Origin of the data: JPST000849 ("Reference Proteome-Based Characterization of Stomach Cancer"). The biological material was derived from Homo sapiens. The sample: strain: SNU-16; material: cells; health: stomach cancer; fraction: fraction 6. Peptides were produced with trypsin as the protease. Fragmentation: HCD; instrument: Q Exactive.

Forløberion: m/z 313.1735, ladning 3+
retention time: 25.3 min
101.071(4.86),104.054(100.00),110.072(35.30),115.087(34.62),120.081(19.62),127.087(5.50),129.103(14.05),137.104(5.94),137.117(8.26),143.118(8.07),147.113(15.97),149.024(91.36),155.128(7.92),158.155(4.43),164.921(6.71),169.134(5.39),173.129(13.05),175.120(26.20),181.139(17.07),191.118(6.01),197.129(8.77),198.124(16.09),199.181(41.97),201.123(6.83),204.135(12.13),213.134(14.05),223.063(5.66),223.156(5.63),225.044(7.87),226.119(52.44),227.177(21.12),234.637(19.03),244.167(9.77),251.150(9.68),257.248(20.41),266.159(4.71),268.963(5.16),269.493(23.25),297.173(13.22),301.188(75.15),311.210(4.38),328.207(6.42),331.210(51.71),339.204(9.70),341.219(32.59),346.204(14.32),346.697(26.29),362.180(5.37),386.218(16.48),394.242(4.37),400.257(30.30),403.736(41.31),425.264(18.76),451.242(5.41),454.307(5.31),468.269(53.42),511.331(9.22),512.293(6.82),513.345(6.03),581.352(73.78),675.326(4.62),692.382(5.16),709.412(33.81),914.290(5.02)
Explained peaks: 175.120 is y1, 331.210 is y3, 468.269 is y4, 234.637 is y4++, 581.352 is y5, 709.412 is y6, 403.736 is y7++, 269.493 is y7+++, 451.242 is y4-NH3, 692.382 is y6-NH3, 346.697 is y6-NH3++, 339.204 is internal-PQL, 101.071 is immonium Q, 104.054 is immonium M, 110.072 is immonium H
Proposed peptides:
* MPQLHGVR (confidence 0.99)
Calculated monoisotopic mass: 936.4964 Da
Precursor mass error: +2.5 ppm
Intensity explained: 40%
Backbone bonds with an ion: 6 of 7
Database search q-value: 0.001
Protein: ORM1-like protein 1 (ORMDL1, Q9P0S3)
Protein positions: 139-146
Organism: Homo sapiens
Order taken from the database: G6-V7